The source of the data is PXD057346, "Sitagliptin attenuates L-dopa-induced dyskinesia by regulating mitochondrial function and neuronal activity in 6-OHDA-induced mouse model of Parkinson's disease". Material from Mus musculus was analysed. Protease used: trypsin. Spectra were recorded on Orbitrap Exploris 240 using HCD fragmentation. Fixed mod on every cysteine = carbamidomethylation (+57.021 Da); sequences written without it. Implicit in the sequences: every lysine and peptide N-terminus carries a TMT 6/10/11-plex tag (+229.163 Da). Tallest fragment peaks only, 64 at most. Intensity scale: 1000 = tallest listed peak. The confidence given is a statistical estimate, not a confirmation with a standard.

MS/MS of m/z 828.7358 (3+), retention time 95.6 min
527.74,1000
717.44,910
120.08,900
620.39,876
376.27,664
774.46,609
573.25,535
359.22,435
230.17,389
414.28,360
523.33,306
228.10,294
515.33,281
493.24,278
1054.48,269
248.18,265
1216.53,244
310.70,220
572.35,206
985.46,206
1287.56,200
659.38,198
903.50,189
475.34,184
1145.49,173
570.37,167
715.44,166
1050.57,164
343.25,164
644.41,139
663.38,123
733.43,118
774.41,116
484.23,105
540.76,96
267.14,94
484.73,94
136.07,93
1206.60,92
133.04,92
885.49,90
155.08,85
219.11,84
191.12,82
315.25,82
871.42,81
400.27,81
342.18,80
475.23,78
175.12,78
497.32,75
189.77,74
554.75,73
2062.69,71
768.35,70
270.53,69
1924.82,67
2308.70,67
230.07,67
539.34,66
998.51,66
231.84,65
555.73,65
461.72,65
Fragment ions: 120.08 Imm-F | 133.04 Imm-C(cam) | 155.08 int. GP | 191.12 int. AF-CO | 219.11 int. AF | 230.17 whole tag | 310.70 y3^2 | 315.25 a1 | 342.18 int. PPF | 343.25 b1 | 359.22 y4^2 | 376.27 y1 | 414.28 b2 | 497.32 b3-H2O | 515.33 b3 | 523.33 y2 | 572.35 b4 | 620.39 y3 | 659.38 b5 | 717.44 y4 | 774.41 b6 | 774.46 y5 | 871.42 b7 | 885.49 y6-H2O | 903.50 y6 | 985.46 b8 | 1050.57 y7 | 1145.49 b9 | 1216.53 b10 | 1287.56 b11
Putative peptide: LATGSDD(-h2o)NCAAFFEGPPFK
Probability correct: 85%
Competing matches: something unlisted 15%
PTMs: dehydration on D7 | Elemental formula: C107[13C]8H168N24[15N]2O33S | Theoretical neutral mass: 2483.2197 Da | Precursor mass error: -13.7 ppm | Matched intensity: 62% | Bond coverage: 18 of 18 | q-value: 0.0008 | Species: Mus musculus | Neutral mass: 2483.186 Da | Residues the ladder does not order: none